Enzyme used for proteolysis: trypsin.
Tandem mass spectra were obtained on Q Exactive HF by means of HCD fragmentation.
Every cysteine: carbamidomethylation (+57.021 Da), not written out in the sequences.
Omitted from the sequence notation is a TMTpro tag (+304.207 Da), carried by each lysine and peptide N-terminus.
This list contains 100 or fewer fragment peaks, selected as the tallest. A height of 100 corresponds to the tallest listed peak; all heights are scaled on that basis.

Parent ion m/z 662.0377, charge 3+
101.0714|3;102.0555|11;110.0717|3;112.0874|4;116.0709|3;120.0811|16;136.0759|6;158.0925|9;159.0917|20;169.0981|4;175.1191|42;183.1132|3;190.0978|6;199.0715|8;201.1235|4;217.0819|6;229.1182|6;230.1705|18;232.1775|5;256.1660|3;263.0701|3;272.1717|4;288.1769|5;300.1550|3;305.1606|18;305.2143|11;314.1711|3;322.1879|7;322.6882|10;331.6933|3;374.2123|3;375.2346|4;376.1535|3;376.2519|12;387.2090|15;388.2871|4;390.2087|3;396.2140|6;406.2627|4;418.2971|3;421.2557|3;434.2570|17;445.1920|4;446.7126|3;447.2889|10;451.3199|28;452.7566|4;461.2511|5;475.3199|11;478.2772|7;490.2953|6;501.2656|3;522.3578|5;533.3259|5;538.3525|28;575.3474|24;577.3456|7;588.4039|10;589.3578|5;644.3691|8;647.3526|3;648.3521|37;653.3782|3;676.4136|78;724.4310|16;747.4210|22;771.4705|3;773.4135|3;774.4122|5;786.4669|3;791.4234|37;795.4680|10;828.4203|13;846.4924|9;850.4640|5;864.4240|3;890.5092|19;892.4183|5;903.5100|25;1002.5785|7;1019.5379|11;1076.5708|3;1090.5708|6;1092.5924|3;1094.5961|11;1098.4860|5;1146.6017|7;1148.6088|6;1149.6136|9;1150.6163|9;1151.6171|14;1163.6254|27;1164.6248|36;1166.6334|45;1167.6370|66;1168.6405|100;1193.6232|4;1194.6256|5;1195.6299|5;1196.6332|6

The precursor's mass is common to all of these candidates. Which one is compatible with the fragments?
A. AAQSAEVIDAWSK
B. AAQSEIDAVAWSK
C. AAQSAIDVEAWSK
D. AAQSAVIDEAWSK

Answer: B
Count of matched b and y ions: 7 for A, 10 for B, 8 for C and 7 for D.

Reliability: 0.99
Assignments:
mz,ion
791.42,b5
451.32,y1
538.35,y2
575.35,b3
159.09,imm W
724.43,y3
376.25,b1
102.06,imm E
305.21,intact tag
1019.54,b7
795.47,y4
447.29,b2
644.37,b4-H2O
1090.57,b8
773.41,b5-H2O
101.07,imm Q
Likely interfering peptide: EVDVVGVFR/2 at m/z 662.38, with y1 175.12, y2 322.19, y3 421.26, y4 478.28, b2 533.33, y5 577.35, b3 648.35, y6 676.41, b4 747.42, b5 846.49, y8 890.51, b6 903.51, b7 1002.58